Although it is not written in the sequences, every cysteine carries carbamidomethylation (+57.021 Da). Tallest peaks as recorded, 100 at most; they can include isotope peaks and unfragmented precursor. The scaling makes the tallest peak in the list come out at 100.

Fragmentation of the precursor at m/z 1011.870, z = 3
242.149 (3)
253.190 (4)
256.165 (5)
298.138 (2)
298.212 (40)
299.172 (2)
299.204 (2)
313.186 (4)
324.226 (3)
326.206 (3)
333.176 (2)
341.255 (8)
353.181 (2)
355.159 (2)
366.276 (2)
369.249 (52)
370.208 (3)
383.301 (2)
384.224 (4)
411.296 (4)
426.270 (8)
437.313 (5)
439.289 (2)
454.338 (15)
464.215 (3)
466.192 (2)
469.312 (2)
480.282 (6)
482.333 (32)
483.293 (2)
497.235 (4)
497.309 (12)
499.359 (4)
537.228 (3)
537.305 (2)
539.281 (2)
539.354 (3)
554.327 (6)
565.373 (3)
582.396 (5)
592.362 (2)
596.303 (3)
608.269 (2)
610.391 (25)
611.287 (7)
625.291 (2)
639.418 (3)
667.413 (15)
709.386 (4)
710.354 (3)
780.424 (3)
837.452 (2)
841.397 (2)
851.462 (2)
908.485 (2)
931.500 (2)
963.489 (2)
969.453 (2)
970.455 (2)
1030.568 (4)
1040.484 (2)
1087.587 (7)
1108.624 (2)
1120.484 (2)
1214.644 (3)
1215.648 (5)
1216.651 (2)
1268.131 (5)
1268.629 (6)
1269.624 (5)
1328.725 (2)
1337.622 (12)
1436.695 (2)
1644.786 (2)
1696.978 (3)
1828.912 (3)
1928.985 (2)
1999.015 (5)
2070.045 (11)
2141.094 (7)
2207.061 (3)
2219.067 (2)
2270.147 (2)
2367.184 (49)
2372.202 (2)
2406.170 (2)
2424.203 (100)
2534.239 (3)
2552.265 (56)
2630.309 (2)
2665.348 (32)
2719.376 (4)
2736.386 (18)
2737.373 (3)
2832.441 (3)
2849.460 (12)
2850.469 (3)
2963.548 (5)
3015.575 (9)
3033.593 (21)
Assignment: ALLALQGPEAAAVLAAHVPEAAQMVFMDAK
Assignment confidence: 99%
Theoretical neutral mass: 3032.5827 Da | Share of listed intensity explained: 80% | Backbone bonds with an ion: 21 of 29 | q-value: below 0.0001 | Source protein: aminomethyltransferase (gcvT, A0A0H3CD57) | Protein's organism: Caulobacter vibrioides | Residues the ladder does not order: A1-L2, A12-V13, L14-A15, A16-H17, P19-A21, D28-K30
Identified fragments: 333.176 = y3, 464.215 = y4, 611.287 = y5, 710.354 = y6, 841.397 = y7, 969.453 = y8, 1040.484 = y9, 1337.622 = y12, 1436.695 = y13, 1644.786 = y15, 1828.912 = y17, 1999.015 = y19, 2070.045 = y20, 2141.094 = y21, 2270.147 = y22, 2367.184 = y23, 2424.203 = y24, 2552.265 = y25, 2665.348 = y26, 2736.386 = y27, 2849.460 = y28, 298.212 = b3, 369.249 = b4, 482.333 = b5, 610.391 = b6, 667.413 = b7, 1696.978 = b18, 2534.239 = y25-H2O, 1268.131 = y25-NH3++, 2719.376 = y27-NH3, 2832.441 = y28-NH3, 341.255 = a4, 454.338 = a5, 582.396 = a6, 639.418 = a7, 3033.593 = prec, 242.149 = int. LQ, 256.165 = int. LAA, 298.138 = int. PEA, 299.172 = int. LQG, 313.186 = int. ALQ, 355.159 = int. GPEA, 370.208 = int. ALQG, 411.296 = int. LLAL, 426.270 = int. LALQ, 497.235 = int. PEAAQ, 539.281 = int. PEAAAV, 970.455 = y8 isotope, 1268.629 = y25-NH3++ isotope, 2737.373 = y27 isotope, 2850.469 = y28 isotope

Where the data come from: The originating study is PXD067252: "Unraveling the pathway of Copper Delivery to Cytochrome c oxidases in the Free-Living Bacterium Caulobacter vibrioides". The origin of the sample is Caulobacter vibrioides NA1000. Experimental condition: strain: NA1000; material: whole cells. Proteins were subjected to digestion with trypsin. What were the spectra measured on? timsTOF Pro.